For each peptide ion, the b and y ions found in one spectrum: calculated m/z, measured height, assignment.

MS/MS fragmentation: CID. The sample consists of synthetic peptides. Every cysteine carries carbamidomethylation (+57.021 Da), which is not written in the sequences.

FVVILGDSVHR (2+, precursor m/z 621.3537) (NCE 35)
175.119 1 y1+
247.144 18 b2+
312.178 7 y2+
335.667 1 y6++
346.213 26 b3+
392.209 5 y7++
411.246 3 y3+
448.751 7 y8++
459.297 27 b4+
498.278 70 y4+
498.285 70 y9++
534.298 1 b10++
547.819 3 y10++
572.381 21 b5+
613.305 12 y5+
629.402 1 b6+
670.327 100 y6+
744.429 8 b7+
783.411 58 y7+
831.461 1 b8+
896.495 31 y8+
930.529 1 b9+
995.563 17 y9+
1067.588 8 b10+
1094.632 1 y10+

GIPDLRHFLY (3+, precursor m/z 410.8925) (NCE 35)
171.113 5 b2+
182.081 1 y1+
268.166 1 b3+
295.165 1 y2+
383.193 1 b4+
424.742 1 y6++
442.234 1 y3+
468.756 1 b8++
482.256 1 y7++
496.277 1 b5+
530.782 100 y8++
579.293 1 y4+
587.324 1 y9++
848.478 1 y6+

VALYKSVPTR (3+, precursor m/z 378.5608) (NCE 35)
138.587 1 y2++
171.113 11 b2+
175.119 1 y1+
187.113 9 y3++
236.648 1 y4++
276.167 2 y2+
280.164 1 y5++
284.197 2 b3+
288.181 1 b5++
331.697 1 b6++
344.211 2 y6++
373.219 20 y3+
381.231 1 b7++
425.743 6 y7++
429.758 1 b8++
447.260 2 b4+
472.288 1 y4+
480.282 1 b9++
482.285 100 y8++
517.803 20 y9++
559.320 2 y5+
575.355 1 b5+
662.387 2 b6+
687.415 1 y6+
761.456 3 b7+
858.508 1 b8+

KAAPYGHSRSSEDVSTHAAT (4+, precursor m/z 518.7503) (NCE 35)
191.103 2 y2+
200.103 1 y4++
200.139 1 b2+
250.627 1 y5++
262.140 1 y3+
271.176 1 b3+
271.473 1 b8+++
294.661 2 b6++
343.677 1 y7++
352.518 1 b10+++
363.190 4 b7++
368.229 1 b4+
381.528 3 b11+++
399.199 2 y4+
401.190 1 y8++
406.706 1 b8++
420.865 1 y12+++
424.542 5 b12+++
462.885 46 b13+++
484.757 100 b9++
495.908 28 b14+++
500.246 16 y5+
509.228 8 y10++
528.273 1 b10++
531.293 2 b5+
552.744 4 y11++
558.601 3 b16+++
568.924 6 y16+++
587.278 21 y6+
588.314 8 b6+
601.275 18 y17+++
604.287 29 b17+++
624.954 1 y18+++
627.966 19 b18+++
630.794 3 y12++
636.310 6 b12++
648.633 43 y19+++
651.645 31 b19+++
674.310 12 y13++
686.347 9 y7+
693.823 24 b13++
725.373 1 b7+
743.358 7 b14++
771.351 3 y15++
786.874 1 b15++
801.374 2 y8+
812.405 1 b8+
901.409 2 y17++
905.927 1 b17++
1055.538 1 b10+
1104.480 1 y11+
1260.582 1 y12+

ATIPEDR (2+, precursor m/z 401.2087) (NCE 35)
173.092 5 b2+
175.119 1 y1+
258.624 4 y4++
286.176 8 b3+
290.146 1 y2+
315.166 23 y5++
383.229 3 b4+
419.188 1 y3+
512.271 1 b5+
516.241 100 y4+
627.298 1 b6+
629.325 14 y5+
730.373 1 y6+